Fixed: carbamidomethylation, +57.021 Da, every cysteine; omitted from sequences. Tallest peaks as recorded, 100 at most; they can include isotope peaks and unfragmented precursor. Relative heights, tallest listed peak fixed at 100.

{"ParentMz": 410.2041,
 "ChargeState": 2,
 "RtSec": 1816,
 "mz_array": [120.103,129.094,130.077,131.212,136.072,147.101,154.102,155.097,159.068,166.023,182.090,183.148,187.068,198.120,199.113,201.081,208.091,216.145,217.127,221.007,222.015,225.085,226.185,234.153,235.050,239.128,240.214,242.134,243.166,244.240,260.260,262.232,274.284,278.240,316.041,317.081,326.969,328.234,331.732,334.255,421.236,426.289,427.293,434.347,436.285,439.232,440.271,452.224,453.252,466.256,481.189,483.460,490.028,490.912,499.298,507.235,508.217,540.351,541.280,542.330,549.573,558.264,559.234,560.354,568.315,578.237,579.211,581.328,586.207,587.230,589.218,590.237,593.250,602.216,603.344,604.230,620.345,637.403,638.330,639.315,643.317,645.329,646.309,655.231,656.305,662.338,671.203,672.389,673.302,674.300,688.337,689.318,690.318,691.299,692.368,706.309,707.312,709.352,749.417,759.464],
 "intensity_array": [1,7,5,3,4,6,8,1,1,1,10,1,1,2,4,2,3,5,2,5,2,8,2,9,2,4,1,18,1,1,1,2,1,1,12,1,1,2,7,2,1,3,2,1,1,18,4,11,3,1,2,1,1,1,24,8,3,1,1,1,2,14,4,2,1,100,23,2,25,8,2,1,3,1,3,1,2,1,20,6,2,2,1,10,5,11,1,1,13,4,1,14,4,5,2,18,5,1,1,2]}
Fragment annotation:
507.235,y(4)
578.237,y(5)
706.309,y(6)
558.264,b(5)
673.302,b(6)
689.318,y(6)-NH3
674.300,b(6) M+1
690.318,y(6)-NH3 M+1
707.312,y(6) M+1
Sequences that fit:
  IQANMDK (75%)
Precursor neutral mass: 818.394 Da

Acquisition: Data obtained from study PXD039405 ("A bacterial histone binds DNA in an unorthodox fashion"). Sample conditions: organism: Bdellovibrio bacteriovorus; material: cells; extract: sucrose gradient top fraction (soluble cytosolic proteins); method: LTQ Orbitrap Velos, CID, 120 min stepped gradient. Protease used: trypsin. Fragmentation was carried out by CID.